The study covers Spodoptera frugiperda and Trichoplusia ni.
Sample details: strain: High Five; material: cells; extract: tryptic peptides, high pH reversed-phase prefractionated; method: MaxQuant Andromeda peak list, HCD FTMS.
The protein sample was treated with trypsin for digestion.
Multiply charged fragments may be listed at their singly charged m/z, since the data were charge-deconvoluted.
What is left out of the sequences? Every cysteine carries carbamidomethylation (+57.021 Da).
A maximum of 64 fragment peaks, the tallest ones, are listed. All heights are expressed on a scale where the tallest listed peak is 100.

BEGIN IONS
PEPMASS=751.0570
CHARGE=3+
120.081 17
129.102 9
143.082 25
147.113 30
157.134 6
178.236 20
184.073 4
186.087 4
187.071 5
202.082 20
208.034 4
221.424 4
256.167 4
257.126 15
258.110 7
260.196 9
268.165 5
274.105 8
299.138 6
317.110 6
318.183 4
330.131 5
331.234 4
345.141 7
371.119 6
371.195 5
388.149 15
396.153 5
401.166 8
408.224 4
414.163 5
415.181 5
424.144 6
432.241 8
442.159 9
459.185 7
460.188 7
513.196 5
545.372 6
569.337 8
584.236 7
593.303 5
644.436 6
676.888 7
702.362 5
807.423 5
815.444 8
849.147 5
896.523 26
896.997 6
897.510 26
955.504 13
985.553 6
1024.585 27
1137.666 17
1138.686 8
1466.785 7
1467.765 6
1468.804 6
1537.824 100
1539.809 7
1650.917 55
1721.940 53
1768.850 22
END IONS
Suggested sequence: AANSDAAIADDVIQHDVLTAIK
Posterior probability: 99%
Mods: none; Chemical formula: C96H159N27O35; Theoretical neutral mass: 2250.1492 Da; Mass error: -0.0 ppm; Matched intensity: 69%; Observed mass: 2250.149 Da
Ion assignments:
1537.824: y14
1650.917: y15
1721.940: y16
147.113: y1
1024.585: y9
896.523: y8
143.082: b2
202.082: internal NS
1137.666: y10
257.126: b3
388.149: internal ANSD
260.196: y2
129.102: y1-H2O
442.159: b5-NH3
274.105: internal SDA
401.166: internal ADDV
569.337: y10 2+
1466.785: y13
345.141: internal SDAA
258.110: internal DAA
584.236: b7-NH3
459.185: b5
896.997: y17 2+
545.372: y5
644.436: y6
317.110: internal NSD
513.196: b6-NH3
371.195: internal DAAI
415.181: internal IADD
187.071: internal DA
330.131: internal DDV
186.087: internal AN
256.167: internal AAI
331.234: y3
184.073: internal NS-H2O